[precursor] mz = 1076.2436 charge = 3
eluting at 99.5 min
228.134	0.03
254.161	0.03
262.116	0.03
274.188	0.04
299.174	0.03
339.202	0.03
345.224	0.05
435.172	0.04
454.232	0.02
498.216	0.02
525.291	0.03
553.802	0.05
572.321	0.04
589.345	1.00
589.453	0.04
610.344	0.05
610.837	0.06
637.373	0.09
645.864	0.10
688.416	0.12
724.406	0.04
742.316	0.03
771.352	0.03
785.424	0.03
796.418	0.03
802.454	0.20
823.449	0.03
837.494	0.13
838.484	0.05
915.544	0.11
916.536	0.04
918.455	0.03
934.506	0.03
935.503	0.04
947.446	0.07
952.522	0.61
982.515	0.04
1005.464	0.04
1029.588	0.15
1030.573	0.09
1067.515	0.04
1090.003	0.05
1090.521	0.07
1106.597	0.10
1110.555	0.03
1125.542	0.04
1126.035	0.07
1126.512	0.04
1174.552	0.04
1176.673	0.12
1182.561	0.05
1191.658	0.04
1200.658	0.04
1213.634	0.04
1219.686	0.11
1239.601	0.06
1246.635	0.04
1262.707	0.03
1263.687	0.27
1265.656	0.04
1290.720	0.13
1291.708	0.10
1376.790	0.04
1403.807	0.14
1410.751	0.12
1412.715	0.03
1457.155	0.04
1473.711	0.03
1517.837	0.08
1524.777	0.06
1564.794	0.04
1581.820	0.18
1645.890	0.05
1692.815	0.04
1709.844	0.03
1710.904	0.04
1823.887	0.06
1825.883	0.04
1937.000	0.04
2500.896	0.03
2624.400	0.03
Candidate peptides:
1. RPGNVLSIDPGLALNQGNFSFNLNVPFAVR, probability 99%
Modifications: none
Backbone bonds with an ion: 23 of 29
Order not shown by the fragments: R1-P2, G3-L6, P26-F27, V29-R30
Interpreted peaks:
ion	m/z
int(LN)	228.134
b2	254.161
y2	274.188
int(PGLA)	339.202
y3	345.224
b10(2+)	525.291
b11(2+)	553.802
y5-NH3	572.321
y5	589.345
b12(2+)	610.344
b6	637.373
b13(2+)	645.864
y6	688.416
b7	724.406
y7-NH3	785.424
y7	802.454
b16(2+)	823.449
b8	837.494
y8	915.544
b9-H2O	934.506
b9-NH3	935.503
b9	952.522
b19(2+)	982.515
y9	1029.588
b11	1106.597
y10	1176.673
b12	1219.686
y11-NH3	1246.635
y11	1263.687
b13	1290.720
b14	1403.807
y12	1410.751
b15	1517.837
y13	1524.777
y14-NH3	1564.794
y14	1581.820
b16	1645.890
y15	1709.844
y16	1823.887
y17	1937.000

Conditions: Taxonomy: Maribacter sp. MAR_2009_72. Sample details: strain: MAR_2009_72 (DSM 29384); material: cells; medium: HaHa_100V with 0.3 g/L casamino acids; treatment: galactose; dose: 2 g/L; time: harvest at OD600 0.25. Digestion protease: trypsin. The measurements used Q Exactive HF as the mass spectrometer and HCD for fragmentation.